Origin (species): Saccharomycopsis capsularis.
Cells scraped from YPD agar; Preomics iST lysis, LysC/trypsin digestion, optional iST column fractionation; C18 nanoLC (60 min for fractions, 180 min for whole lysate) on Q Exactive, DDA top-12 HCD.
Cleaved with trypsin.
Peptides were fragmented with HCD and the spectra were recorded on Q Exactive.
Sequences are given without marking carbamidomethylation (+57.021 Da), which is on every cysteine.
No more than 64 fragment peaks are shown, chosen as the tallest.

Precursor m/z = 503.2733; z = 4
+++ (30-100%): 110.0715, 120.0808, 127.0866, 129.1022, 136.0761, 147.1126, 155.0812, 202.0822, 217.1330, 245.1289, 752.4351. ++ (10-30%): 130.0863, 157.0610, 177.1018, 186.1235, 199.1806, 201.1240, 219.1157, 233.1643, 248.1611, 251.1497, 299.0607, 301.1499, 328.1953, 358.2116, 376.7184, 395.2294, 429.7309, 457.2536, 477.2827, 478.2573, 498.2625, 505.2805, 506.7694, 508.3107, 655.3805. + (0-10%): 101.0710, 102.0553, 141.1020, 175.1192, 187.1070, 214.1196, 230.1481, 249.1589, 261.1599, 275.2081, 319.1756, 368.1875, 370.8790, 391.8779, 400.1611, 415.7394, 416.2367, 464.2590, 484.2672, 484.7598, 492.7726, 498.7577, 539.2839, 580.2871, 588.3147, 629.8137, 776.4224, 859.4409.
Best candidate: GPSNVLHLGHM(ox)VPFLFTK
Confidence: 0.99
Mods: oxidation on M11
Chemical formula: C94H144N24O23S
Theoretical neutral mass: 2009.0557 Da
Intensity explained: 73%
Bonds covered: 9 of 17
Protein: Tryptophan--tRNA ligase, cytoplasmic (DASC09_013110, A0AAV5QH38)
Location: 115-132
Neutral mass: 2009.064 Da
Stretches of unproven order: G1-P2, S3-H10
Peak assignments:
a2	127.0866
Imm-F	120.0808
Imm-H	110.0715
y1-18	129.1022
y6	752.4351
int(SN)	202.0822
int(PF)	245.1289
y1	147.1126
b2	155.0812
int(PF-28)	217.1330
y1-17	130.0863
y2	248.1611
int(PFL)	358.2116
y3	395.2294
y6^2+	376.7184
int(LH)	251.1497
y4	508.3107
b9-17^2+	429.7309
b10^2+	506.7694
int(SNV)	301.1499
y5	655.3805
y5^2+	328.1953
int(FL-28)	233.1643
b10-17^2+	498.2625
int(PFLF)	505.2805
b15^3+	539.2839
int(FL)	261.1599
b16^3+	588.3147
y2-18	230.1481
b11^2+	580.2871
int(NVLH)	464.2590
b12^2+	629.8137
a3	214.1196